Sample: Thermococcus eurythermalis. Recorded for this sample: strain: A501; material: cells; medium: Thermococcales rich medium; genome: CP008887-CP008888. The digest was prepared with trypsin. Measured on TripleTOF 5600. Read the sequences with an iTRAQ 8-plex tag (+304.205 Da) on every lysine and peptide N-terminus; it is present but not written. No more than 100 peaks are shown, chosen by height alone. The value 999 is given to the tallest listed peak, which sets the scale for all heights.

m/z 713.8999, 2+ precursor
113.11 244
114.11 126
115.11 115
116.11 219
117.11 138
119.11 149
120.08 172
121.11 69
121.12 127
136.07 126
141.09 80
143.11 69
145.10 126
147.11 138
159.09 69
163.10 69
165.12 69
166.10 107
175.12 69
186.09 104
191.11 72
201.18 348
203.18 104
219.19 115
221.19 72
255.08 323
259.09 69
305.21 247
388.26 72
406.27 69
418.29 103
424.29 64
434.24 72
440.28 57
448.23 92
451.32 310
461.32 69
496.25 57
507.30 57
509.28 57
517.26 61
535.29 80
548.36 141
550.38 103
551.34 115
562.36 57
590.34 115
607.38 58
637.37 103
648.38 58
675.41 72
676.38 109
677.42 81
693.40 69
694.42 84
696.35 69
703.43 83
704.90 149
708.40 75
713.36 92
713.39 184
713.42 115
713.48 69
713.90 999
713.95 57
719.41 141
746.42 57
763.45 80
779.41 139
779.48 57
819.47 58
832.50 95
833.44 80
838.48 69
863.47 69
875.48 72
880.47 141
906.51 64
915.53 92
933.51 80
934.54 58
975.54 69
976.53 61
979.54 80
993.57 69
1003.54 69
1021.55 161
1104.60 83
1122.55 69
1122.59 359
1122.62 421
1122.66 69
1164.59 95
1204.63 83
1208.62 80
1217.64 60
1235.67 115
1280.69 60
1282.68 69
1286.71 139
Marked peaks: [(175.12, "y1+ +R"), (448.23, "y3+ +WS"), (779.41, "y6+ +AIF"), (1021.55, "y8+ +EL"), (535.29, "b2+ +TE"), (648.38, "b3+ +L"), (719.41, "b4+ +A"), (832.50, "b5+ +I"), (875.48, "y7-NH3+"), (1003.54, "y8-H2O+"), (507.30, "a2+"), (704.90, "prec-H2O++"), (305.21, "cleaved tag"), (113.11, "reporter ion"), (114.11, "reporter ion"), (115.11, "reporter ion"), (116.11, "reporter ion"), (117.11, "reporter ion"), (119.11, "reporter ion"), (121.11, "reporter ion"), (121.12, "reporter ion")]
Top hit: TELAIFWSR
Probability: 90%
Other candidates: n/a
Modified residues: only the fixed ones; Elemental formula: C60[13C]7H103N16[15N]O17; Theoretical neutral mass: 1425.7923 Da; Cleavages seen: 7 of 8; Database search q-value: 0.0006; Precursor neutral mass: 1425.785 Da